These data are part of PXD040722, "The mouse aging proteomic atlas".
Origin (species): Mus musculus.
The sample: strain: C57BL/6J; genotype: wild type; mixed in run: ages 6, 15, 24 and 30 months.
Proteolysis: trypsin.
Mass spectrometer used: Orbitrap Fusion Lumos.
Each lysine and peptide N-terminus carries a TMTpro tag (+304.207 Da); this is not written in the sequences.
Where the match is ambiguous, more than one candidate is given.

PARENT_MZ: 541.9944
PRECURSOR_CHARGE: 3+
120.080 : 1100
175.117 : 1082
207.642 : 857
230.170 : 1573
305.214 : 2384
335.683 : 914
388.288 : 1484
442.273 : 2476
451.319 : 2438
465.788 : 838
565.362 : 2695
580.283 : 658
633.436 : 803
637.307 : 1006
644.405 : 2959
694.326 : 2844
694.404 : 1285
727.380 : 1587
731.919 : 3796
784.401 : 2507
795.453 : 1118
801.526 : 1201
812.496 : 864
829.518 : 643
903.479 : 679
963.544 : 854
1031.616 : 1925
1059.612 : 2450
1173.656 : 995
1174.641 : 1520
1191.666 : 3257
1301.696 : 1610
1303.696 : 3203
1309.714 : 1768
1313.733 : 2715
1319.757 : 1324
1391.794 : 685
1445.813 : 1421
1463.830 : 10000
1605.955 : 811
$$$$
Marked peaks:
m/z 451.319: y1 +K
m/z 565.362: y2 +N
m/z 694.404: y3 +E
m/z 795.453: y4 +T
m/z 963.544: y6 +PA
m/z 829.518: b5
m/z 465.788: b6²⁺ +T
m/z 1059.612: b7 +E
m/z 1173.656: b8 +N
m/z 644.405: b3-NH3
m/z 812.496: b5-NH3
m/z 633.436: a3
m/z 801.526: a5
m/z 1031.616: a7
m/z 305.214: intact tag
Proposed peptide: RLSPATENK
Confidence: near certain, 99%
Molecular formula: C58[13C]14H124N16[15N]4O21; Mass error: +0.8 ppm; Cleavages seen: 5 of 8; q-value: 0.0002; Protein's organism: Mus musculus; Observed mass: 1622.961 Da